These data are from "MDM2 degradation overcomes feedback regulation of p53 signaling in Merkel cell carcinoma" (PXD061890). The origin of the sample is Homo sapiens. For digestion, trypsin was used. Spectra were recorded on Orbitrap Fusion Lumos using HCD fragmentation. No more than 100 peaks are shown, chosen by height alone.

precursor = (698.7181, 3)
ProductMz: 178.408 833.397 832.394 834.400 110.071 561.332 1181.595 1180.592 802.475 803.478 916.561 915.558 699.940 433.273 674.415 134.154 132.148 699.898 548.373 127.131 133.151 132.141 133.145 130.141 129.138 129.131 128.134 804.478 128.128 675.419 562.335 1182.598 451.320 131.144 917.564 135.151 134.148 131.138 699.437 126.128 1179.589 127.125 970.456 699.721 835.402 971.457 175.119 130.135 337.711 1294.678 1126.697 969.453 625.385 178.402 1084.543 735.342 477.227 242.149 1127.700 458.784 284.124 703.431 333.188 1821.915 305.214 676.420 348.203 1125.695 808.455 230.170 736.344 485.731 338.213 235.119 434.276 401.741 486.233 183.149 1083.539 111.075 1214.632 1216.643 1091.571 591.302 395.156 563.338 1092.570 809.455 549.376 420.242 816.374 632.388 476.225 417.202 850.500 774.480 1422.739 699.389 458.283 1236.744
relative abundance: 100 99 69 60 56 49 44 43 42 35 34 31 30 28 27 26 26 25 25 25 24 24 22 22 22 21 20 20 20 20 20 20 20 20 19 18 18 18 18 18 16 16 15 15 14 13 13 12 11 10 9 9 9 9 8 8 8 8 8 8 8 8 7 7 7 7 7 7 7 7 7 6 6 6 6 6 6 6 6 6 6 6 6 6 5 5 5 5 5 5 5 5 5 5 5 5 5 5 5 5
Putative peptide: [+304.2071]-QQLQLPLHPSWEASR
Estimated probability: 0.99
Intensity explained: 55%; Source protein: Serum response factor-binding protein 1 (SRFBP1, Q8NEF9); Position in protein: 394-408; Precursor neutral mass: 2093.132 Da; Residues whose order the peaks leave open: P6-L7, S10-E12, A13-S14
Peak labels: 832.394 -> y7 | 110.071 -> imm. H | 561.332 -> b2 | 802.475 -> b4 | 803.478 -> b4 isotope | 916.561 -> b5 isotope | 915.558 -> b5 | 433.273 -> b1 | 674.415 -> b3 | 134.154 -> tag reporter | 132.148 -> tag reporter | 127.131 -> tag reporter | 133.151 -> tag reporter | 132.141 -> tag reporter | 133.145 -> tag reporter | 130.141 -> tag reporter | 129.138 -> tag reporter | 129.131 -> tag reporter | 128.134 -> tag reporter | 804.478 -> b4 2nd isotope | 128.128 -> tag reporter | 675.419 -> b3 isotope | 562.335 -> b2 isotope | 131.144 -> tag reporter | 917.564 -> b5 2nd isotope | 135.151 -> tag reporter | 134.148 -> tag reporter | 131.138 -> tag reporter | 126.128 -> tag reporter | 1179.589 -> y10 | 127.125 -> tag reporter | 175.119 -> y1 | 130.135 -> tag reporter | 1126.697 -> b7 isotope | 969.453 -> y8 | 735.342 -> y6 | 1127.700 -> b7 2nd isotope | 333.188 -> y3 | 305.214 -> whole tag | 676.420 -> b3 2nd isotope | 348.203 -> int PLH | 1125.695 -> b7 | 808.455 -> b11-NH3++ | 736.344 -> y6 isotope | 434.276 -> b1 isotope | 111.075 -> imm. H isotope | 563.338 -> b2 2nd isotope | 476.225 -> y8-H2O++ | 774.480 -> a4